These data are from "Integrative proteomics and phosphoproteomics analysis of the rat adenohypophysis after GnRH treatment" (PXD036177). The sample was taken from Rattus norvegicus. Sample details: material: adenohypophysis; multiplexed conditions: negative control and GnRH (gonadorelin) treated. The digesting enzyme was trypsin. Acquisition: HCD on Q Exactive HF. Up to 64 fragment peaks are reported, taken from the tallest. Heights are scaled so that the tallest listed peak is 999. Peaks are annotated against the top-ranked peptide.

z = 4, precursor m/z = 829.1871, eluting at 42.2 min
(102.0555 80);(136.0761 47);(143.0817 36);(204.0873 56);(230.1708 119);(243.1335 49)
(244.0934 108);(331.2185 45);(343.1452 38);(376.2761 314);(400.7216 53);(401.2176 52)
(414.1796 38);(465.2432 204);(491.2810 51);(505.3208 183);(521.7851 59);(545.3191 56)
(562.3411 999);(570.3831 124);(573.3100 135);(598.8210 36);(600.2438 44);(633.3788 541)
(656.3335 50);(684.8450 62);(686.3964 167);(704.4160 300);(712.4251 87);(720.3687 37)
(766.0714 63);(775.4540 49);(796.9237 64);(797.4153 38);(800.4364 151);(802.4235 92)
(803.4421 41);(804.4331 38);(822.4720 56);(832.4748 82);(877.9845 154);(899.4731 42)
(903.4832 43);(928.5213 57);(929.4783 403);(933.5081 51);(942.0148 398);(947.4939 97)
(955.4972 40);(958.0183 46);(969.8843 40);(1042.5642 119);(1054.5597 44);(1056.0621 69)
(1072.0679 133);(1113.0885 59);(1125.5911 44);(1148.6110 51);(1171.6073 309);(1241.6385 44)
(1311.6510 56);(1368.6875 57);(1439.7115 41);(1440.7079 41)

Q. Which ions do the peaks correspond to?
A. {"376.2761": "y1 +K[+229.1629]", "505.3208": "y2 +E", "562.3411": "y3 +G", "633.3788": "y4 +A", "704.4160": "y5 +A", "775.4540": "y6 +A", "832.4748": "y7 +G", "947.4939": "y8 +D", "1072.0679": "y17²⁺", "573.3100": "b3 +[+229.1629]-DVE", "686.3964": "b4 +L", "800.4364": "b5 +N", "929.4783": "b6 +E", "1042.5642": "b7 +L", "1171.6073": "b8 +E", "877.9845": "b11²⁺ +PEK[+229.1629]", "942.0148": "b12²⁺ +Q", "1056.0621": "b14²⁺ +PM", "1113.0885": "b15²⁺ +N", "1148.6110": "b16²⁺ +A", "1241.6385": "b18²⁺ +AD", "933.5081": "b12-NH3²⁺", "545.3191": "a3", "143.0817": "internal AA", "243.1335": "internal EL", "244.0934": "internal NE", "343.1452": "internal PMN", "414.1796": "internal PMNA", "600.2438": "internal PMNAAD", "712.4251": "internal PEK[+229.1629]Q", "102.0555": "imm(E)", "230.1708": "intact tag"}

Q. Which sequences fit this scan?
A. [+229.1629]-DVELNELEPEK[+229.1629]QPMNAADGAAAGEK[+229.1629]
Match confidence: 0.99

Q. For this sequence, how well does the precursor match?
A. The theoretical m/z is 829.1852, which gives an error of +2.3 ppm.